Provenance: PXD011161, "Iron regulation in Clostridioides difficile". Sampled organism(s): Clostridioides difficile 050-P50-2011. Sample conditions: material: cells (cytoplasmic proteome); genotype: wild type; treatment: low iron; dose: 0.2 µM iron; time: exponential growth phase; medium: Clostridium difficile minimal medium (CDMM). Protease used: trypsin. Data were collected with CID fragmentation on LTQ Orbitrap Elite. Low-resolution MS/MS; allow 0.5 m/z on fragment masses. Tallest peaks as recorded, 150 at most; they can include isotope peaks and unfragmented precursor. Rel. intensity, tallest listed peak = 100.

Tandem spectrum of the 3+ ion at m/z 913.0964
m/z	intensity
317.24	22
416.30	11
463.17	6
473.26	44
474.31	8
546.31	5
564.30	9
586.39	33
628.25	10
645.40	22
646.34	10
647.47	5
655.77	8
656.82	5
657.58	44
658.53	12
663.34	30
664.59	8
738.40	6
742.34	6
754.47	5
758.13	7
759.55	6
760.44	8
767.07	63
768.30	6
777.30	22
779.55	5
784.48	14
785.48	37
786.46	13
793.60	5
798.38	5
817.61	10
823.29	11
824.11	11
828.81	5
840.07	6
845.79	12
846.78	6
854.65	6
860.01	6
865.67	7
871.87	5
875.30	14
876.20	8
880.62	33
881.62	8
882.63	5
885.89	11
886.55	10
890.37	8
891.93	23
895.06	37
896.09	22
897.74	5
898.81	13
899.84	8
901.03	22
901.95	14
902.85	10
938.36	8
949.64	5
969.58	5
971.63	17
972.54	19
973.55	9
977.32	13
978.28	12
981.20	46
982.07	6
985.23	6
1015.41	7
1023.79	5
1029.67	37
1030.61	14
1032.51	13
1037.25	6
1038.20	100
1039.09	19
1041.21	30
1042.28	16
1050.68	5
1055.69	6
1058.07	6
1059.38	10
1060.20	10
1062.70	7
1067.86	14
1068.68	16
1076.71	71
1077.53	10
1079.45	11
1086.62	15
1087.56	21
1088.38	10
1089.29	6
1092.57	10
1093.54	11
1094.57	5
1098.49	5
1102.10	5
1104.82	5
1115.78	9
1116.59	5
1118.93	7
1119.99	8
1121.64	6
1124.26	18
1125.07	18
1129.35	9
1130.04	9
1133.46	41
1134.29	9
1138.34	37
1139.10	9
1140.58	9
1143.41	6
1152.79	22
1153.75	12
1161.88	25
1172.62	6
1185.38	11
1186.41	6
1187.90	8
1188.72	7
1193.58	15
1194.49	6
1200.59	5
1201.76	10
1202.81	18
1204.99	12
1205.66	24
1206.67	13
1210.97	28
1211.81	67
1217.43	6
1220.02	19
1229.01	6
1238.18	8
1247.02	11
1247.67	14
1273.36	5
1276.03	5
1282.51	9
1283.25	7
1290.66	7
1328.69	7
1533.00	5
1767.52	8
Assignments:
y3 317.24
y4 416.30
b4 463.17
y5 473.26
y5 iso1 474.31
b5-H2O 546.31
b5 564.30
y6 586.39
b6-H2O 645.40
y7 657.58
y7 iso1 658.53
b6 663.34
y13²⁺ 738.40
b14-H2O²⁺ or b7-NH3 760.44
y14²⁺ 767.07
b7 777.30
y8 785.48
y8 iso1 786.46
b15-H2O²⁺ 817.61
y15²⁺ 823.29
y16²⁺ 880.62
y9 971.63
y18²⁺ 981.20
y19²⁺ 1038.20
b18²⁺ 1041.21
b19²⁺ 1076.71
y10 1086.62
y20²⁺ 1087.56
b10 1092.57
b20-H2O²⁺ 1124.26
b20²⁺ 1133.46
y21²⁺ 1138.34
b21²⁺ 1161.88
y11 1200.59
b11 1205.66
b11 iso1 1206.67
y12 1328.69
Proposed sequence: NGQYTVNSNNLGM(+15.99)QNDWQALGVAAR
Certainty: 99%
Modified residues: oxidation on M13
Formula: C114H177N37O40S
Intensity explained: 44%
Measured neutral mass: 2736.267 Da
Order taken from the database: N1-Y4, S8-N9, A23-R25